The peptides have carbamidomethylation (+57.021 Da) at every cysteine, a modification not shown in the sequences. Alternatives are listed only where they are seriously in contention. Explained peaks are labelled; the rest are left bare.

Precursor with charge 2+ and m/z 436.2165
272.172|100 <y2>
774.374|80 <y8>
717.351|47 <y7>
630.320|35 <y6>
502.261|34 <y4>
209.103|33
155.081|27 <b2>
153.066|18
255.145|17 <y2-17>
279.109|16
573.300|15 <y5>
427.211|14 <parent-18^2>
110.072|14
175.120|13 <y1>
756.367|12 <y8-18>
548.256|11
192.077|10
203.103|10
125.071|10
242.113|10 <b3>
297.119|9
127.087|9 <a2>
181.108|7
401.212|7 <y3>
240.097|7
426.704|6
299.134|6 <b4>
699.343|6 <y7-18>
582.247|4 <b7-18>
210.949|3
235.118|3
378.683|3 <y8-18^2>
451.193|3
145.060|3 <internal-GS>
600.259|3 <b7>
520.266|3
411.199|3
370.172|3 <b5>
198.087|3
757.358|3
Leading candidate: PGSGATEPR
P(correct): 99%
PTMs: none
Precursor mass error: -1.3 ppm
Protein: Coiled-coil domain-containing protein 107 (CCDC107, Q8WV48)
Protein's organism: Homo sapiens

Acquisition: organism=Homo sapiens. Fragmented by HCD.